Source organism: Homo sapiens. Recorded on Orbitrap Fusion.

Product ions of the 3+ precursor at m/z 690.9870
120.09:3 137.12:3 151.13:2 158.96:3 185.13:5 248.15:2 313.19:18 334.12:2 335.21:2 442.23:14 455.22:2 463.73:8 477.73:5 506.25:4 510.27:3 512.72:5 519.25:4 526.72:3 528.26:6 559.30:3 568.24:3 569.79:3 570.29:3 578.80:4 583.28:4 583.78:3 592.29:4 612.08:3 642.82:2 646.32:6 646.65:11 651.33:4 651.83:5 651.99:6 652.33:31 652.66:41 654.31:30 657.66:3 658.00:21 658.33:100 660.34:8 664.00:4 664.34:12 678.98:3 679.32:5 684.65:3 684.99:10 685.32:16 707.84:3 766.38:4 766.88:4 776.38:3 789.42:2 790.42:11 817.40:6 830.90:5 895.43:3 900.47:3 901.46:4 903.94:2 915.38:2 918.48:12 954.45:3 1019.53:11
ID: R[+10.0083]S[+79.9663]VSHGSNHTQK[+8.0142]PDEQR[+10.0083] (moderate) or R[+10.0083]SVS[+79.9663]HGSNHTQK[+8.0142]PDEQR[+10.0083] (very low)
The doubt is over which residue is modified.
Protein match: Protein PRRC2C (PRRC2C, Q9Y520)
Residues: 923-939
Neutral mass: 2069.939 Da
Fragment ions (top candidate): y1 at 185.13 | y2 at 313.19 | y3 at 442.23 | y5 at 654.31 | y6 at 790.42 | y7 at 918.48 | y8 at 1019.53 | y8++ at 510.27 | y9++ at 578.80 | y12++ at 707.84 | y13++ at 776.38 | b2 at 334.12 | b8 at 915.38 | b9++ at 526.72 | y7-H2O at 900.47 | y7-NH3 at 901.46 | y9-H2O++ at 569.79 | y9-NH3++ at 570.29 | y16-H3PO4++ at 903.94 | b3-H3PO4 at 335.21 | b5-H3PO4 at 559.30 | b8-H3PO4 at 817.40 | b9-H3PO4 at 954.45 | b9-H3PO4++ at 477.73 | b10-H3PO4++ at 528.26 | b10-H2O++ at 568.24 | b11-H3PO4++ at 592.29 | b12-H3PO4++ at 660.34 | b14-H3PO4++ at 766.38 | b15-H3PO4++ at 830.90 | prec-H3PO4+++ at 658.33 | prec-H2O+++ at 684.99 | prec-NH3+++ at 685.32 | b14-H3PO4++ M+1 at 766.88